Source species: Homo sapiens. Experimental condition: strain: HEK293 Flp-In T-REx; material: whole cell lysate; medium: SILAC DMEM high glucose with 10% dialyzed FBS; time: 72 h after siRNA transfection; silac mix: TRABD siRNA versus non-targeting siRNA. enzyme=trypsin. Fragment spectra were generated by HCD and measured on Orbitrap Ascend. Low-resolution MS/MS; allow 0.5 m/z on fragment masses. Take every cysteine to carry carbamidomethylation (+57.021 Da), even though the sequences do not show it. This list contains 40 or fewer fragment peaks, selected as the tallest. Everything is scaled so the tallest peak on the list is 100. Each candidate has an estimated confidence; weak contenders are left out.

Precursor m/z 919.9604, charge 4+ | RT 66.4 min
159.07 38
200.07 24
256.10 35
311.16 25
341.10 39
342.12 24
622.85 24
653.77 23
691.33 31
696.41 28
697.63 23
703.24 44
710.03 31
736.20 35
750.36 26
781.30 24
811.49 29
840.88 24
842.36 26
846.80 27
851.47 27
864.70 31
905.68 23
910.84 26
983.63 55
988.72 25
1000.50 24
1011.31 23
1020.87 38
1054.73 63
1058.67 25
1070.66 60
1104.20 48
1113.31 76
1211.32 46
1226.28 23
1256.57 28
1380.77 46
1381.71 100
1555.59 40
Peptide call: LGVHPLSCHGWVLGEHGDSSVPVWSGMNVAGVSLK(+8) (fairly confident, 90%)
Formula: C157[13C]6H250N44[15N]2O47S2
Mass error: -1.2 ppm
Share of listed intensity explained: 42%
Bond coverage: 9 of 34
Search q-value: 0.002
Protein: L-lactate dehydrogenase A chain (LDHA, P00338)
Residues whose order the peaks leave open: L1-L6, S7-C8, H9-G10, V12-V21, P22-V23, G26-A30, G31-K35
Identified fragments: 1113.31 -> b21(2+), 1054.73 -> b20-18(2+), 1070.66 -> y11, 983.63 -> y10, 1104.20 -> b21-18(2+), 1211.32 -> b23(2+), 159.07 -> imm W, 1020.87 -> y29(3+), 256.10 -> y5(2+), 864.70 -> b8, 1256.57 -> y12, 1058.67 -> b10, 622.85 -> b11(2+), 1011.31 -> b19-18(2+)